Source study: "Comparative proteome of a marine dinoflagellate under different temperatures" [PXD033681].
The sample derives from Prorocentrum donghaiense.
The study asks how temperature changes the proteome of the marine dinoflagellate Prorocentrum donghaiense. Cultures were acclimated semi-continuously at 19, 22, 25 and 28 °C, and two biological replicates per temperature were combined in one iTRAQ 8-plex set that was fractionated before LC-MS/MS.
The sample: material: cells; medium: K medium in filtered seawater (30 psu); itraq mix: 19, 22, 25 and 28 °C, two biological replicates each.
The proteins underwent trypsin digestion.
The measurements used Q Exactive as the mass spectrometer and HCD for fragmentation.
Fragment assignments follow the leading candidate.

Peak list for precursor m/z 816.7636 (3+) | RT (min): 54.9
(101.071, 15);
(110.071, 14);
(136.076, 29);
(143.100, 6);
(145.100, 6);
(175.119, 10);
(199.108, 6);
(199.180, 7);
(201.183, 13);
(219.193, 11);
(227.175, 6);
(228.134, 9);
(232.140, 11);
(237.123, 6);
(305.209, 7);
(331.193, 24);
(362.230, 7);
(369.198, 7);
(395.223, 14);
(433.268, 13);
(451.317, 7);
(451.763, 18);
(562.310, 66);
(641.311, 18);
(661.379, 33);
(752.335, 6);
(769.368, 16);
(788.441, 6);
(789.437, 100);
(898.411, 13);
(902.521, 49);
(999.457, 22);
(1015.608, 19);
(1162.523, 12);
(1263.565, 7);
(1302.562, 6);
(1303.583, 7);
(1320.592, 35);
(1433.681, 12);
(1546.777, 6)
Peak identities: 175.119 y1 +R; 232.140 y2 +G; 369.198 y3 +H; 641.311 y6 +GTN; 769.368 y7 +Q; 898.411 y8 +E; 999.457 y9 +T; 1162.523 y10 +Y; 1263.565 y11 +T; 1320.592 y12 +G; 1433.681 y13 +L; 1546.777 y14 +L; 362.230 b1 +[iTRAQ8plex]-G; 433.268 b2 +A; 562.310 b3 +E; 661.379 b4 +V; 789.437 b5 +Q; 902.521 b6 +I; 1015.608 b7 +L; 752.335 y7-NH3; 1302.562 y12-H2O; 199.180 IL-CO internal; 227.175 IL internal; 228.134 VQ internal; 101.071 immonium Q; 110.071 immonium H; 136.076 immonium Y
Candidates, best first:
1. [iTRAQ8plex]-GAEVQILLGTYTEQGTNHGR | 0.99
PTMs: an iTRAQ 8-plex tag on the N-terminus
Molecular formula: C98[13C]7H170N31[15N]O35
Calculated monoisotopic mass: 2447.2712 Da
Precursor error: -0.9 ppm
Bond coverage: 17 of 19
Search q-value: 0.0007
Precursor neutral mass: 2447.269 Da